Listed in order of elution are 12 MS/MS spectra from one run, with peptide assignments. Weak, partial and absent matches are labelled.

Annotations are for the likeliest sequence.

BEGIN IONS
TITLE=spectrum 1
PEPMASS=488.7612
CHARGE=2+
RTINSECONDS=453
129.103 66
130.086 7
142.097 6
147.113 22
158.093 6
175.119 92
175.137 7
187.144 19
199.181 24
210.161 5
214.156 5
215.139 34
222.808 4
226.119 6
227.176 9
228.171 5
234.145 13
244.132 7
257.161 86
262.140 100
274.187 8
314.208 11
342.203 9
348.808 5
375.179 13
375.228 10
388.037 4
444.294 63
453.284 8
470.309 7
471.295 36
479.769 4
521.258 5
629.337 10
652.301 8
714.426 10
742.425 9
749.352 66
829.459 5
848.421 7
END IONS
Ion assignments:
- y7+, 749.352
- y1-H2O+, 129.103
- y1+, 147.113
- y7++, 375.179
- y6+, 652.301
- y1-NH3+, 130.086
- y8+, 848.421
- y5+, 521.258
- b2-H2O+, 210.161
- b2+, 228.171
Candidates, best first:
1. KVPMSASEK | 0.95
Modifications: none; Calculated monoisotopic mass: 975.5059 Da; Precursor mass error: +2.0 ppm

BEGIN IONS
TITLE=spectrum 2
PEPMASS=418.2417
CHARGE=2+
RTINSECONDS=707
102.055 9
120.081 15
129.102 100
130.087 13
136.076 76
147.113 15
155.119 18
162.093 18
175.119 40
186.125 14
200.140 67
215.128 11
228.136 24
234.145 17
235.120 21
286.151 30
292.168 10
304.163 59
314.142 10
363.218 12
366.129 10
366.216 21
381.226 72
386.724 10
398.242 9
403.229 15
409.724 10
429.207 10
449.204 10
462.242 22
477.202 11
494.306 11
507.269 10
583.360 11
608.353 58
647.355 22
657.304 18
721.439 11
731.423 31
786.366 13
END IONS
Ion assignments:
- y1-H2O+, 129.102
- y3+, 381.226
- a2+, 200.140
- y5+, 608.353
- b2+, 228.136
- y1+, 147.113
- y1-NH3+, 130.087
- y3-H2O+, 363.218
- y6+, 721.439
- y4+, 494.306
Candidates, best first:
1. NLNIPHK | 0.90
Modifications: none; Calculated monoisotopic mass: 834.4712 Da; Precursor mass error: -2.8 ppm

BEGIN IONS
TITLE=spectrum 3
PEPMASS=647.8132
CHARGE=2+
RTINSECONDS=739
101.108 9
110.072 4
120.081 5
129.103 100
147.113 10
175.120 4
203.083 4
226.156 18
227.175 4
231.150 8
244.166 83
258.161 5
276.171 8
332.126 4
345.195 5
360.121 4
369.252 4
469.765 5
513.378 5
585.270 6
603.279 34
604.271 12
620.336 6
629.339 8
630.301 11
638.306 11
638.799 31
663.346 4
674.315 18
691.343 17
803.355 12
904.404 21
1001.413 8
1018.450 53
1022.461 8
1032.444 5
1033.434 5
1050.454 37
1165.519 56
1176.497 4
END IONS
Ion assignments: none made
Candidates, best first: unassigned

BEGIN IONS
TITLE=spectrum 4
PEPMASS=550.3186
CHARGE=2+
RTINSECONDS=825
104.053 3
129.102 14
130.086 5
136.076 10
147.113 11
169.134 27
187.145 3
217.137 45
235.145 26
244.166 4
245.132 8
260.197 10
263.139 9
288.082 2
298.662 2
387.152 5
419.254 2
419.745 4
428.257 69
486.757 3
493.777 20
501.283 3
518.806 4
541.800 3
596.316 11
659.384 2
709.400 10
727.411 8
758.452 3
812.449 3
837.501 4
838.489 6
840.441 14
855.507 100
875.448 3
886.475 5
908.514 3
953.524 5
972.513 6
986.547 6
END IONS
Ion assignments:
- y7+, 855.507
- y7++, 428.257
- a2+, 217.137
- y8++, 493.777
- b7+, 840.441
- y1-H2O+, 129.102
- y1+, 147.113
- int PVRNE, 596.316
- int PVRNEL, 709.400
- y2+, 260.197
- b2+, 245.132
- y8+, 986.547
- y1-NH3+, 130.086
- b8+, 953.524
- y7-H2O+, 837.501
- y7-NH3++, 419.745
- y6+, 758.452
- a7+, 812.449
- imm(M), 104.053
- y5+, 659.384
- y7-H2O++, 419.254
Candidates, best first:
1. IMPVRNELK | 0.95
Modifications: none; Calculated monoisotopic mass: 1098.6219 Da; Precursor mass error: +0.6 ppm

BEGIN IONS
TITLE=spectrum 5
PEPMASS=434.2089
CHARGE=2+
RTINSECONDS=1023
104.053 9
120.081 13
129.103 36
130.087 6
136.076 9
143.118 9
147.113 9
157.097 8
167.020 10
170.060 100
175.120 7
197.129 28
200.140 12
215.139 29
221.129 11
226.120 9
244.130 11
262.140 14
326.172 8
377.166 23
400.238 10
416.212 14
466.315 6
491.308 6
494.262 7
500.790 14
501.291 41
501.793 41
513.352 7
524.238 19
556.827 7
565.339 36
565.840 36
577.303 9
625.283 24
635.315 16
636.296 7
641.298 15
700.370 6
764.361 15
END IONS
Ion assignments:
- y5+, 635.315
- imm(F), 120.081
- imm(M), 104.053
- y1+, 175.120
Candidates, best first:
1. TMSEFPR | 0.30

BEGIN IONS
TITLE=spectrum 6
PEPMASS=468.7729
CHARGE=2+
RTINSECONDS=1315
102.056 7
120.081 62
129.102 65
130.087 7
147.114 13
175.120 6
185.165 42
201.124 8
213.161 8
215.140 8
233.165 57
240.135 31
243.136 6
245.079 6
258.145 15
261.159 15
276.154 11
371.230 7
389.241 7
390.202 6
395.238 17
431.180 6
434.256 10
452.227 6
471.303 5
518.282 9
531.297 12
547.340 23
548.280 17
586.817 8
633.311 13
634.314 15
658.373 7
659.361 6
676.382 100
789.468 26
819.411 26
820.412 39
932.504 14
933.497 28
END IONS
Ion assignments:
- y5+, 676.382
- y1-H2O+, 129.102
- imm(F), 120.081
- a2+, 233.165
- y6+, 789.468
- y4+, 547.340
- y6++, 395.238
- b2+, 261.159
- y1+, 147.114
- y3+, 434.256
- int LE-CO, 215.140
- y1-NH3+, 130.087
- imm(E), 102.056
- y5-H2O+, 658.373
- b3+, 390.202
- int LE, 243.136
- y5-NH3+, 659.361
Candidates, best first:
1. FLELMRK | 0.85
Modifications: none; Calculated monoisotopic mass: 935.5263 Da; Precursor mass error: +5.3 ppm
Apparently also in the isolation window: LVEKISVDEIEK, charge 3, m/z 467.93; its peaks: b2+ 213.161, y2+ 276.154, y3+ 389.241, y4+ 518.282, y5+ 633.311, y7+ 819.411

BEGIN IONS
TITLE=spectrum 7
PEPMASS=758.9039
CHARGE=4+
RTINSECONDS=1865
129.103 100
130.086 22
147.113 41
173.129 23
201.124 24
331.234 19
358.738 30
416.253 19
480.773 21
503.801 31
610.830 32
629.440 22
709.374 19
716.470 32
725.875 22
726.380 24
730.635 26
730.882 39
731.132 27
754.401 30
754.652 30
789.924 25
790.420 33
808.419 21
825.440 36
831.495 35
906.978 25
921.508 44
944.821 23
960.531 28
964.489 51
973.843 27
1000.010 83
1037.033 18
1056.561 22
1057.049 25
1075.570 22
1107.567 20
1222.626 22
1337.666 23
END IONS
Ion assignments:
- y1-H2O+, 129.103
- b8-H2O+, 921.508
- y1+, 147.113
- y8+, 831.495
- y11++, 610.830
- p-H2O++++, 754.401
- p-NH3++++, 754.652
- y9+, 960.531
- y4-NH3++, 201.124
- y1-NH3+, 130.086
- y9++, 480.773
- y8++, 416.253
Candidates, best first:
1. NIELIELNVDDFLGINM[Oxidation]IEGEVKGTLK | 0.60

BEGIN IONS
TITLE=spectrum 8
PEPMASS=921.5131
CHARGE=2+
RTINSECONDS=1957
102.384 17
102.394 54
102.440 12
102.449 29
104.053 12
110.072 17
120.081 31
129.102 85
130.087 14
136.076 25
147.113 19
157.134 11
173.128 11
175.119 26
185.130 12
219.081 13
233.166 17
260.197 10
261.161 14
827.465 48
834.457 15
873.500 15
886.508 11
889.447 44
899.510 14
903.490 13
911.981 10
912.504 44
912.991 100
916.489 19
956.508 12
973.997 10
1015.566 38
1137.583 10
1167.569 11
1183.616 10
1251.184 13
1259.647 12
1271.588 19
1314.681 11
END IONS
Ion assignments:
- p-NH3++, 912.991
- b7+, 827.465
- p-H2O++, 912.504
- y9+, 1015.566
- y1+, 175.119
- b15++, 834.457
- b8+, 956.508
- y8+, 886.508
- b10+, 1183.616
Candidates, best first:
1. RSLELIDELNINGTVR | 0.75

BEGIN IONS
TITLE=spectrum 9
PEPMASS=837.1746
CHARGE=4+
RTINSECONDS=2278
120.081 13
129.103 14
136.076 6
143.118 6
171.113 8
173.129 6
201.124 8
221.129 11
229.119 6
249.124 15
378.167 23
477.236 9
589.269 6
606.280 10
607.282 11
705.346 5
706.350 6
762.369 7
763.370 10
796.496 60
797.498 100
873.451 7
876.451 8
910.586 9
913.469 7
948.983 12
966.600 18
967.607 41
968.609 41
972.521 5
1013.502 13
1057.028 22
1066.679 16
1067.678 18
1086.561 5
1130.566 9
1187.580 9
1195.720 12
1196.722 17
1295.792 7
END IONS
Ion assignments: none made
Candidates, best first: no confident match
A peptide near this m/z would explain some peaks: TFEVEVGIPPASALIK, charge 2, m/z 835.98; its peaks: b2+ 249.124, b3+ 378.167, b4+ 477.236, b5+ 606.280, b6+ 705.346, b7+ 762.369, y8+ 796.496, y10+ 966.600

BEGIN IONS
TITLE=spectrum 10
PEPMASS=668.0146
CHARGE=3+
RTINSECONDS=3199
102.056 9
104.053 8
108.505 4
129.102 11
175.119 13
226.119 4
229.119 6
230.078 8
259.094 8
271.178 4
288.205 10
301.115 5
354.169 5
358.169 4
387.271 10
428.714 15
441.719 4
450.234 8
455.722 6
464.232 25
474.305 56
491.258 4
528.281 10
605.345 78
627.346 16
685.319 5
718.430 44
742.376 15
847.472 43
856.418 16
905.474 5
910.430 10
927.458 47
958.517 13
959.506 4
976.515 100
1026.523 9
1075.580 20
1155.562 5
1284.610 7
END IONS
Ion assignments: none made
Candidates, best first: no reliable match

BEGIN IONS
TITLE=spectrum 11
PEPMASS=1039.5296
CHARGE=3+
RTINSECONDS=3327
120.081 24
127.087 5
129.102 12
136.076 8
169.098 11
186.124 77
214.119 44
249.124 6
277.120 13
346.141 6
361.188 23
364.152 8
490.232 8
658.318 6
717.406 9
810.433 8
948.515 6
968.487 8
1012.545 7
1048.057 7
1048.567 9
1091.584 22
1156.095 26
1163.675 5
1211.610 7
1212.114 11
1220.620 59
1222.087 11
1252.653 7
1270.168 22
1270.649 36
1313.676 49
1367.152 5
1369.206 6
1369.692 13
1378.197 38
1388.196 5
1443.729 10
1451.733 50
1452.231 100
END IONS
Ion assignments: none made
Candidates, best first: unidentified

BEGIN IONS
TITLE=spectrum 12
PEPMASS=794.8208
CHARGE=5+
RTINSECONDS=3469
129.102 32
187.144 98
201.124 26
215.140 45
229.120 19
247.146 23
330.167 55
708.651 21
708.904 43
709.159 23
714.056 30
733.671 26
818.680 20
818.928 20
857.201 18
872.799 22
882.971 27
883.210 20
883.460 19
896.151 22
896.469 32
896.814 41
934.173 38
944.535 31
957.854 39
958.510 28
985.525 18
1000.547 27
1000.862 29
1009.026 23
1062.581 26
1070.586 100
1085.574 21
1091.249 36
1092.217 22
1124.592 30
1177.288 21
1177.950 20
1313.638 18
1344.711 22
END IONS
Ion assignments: none made
Candidates, best first: no reliable match

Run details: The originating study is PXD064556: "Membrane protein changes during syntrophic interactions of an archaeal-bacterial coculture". The study's record names Nitratidesulfovibrio vulgaris str. Hildenborough and Methanococcus maripaludis S2. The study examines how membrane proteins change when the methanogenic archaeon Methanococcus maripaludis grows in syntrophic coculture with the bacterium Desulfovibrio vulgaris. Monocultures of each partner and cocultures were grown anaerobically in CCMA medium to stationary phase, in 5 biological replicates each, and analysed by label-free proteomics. Sample conditions: treatment: monoculture; material: whole cells; medium: CCMA medium, anaerobic, 37 °C; time: stationary phase. For digestion, trypsin was used. Instrument used: Orbitrap Exploris 480. Fragmentation used: HCD.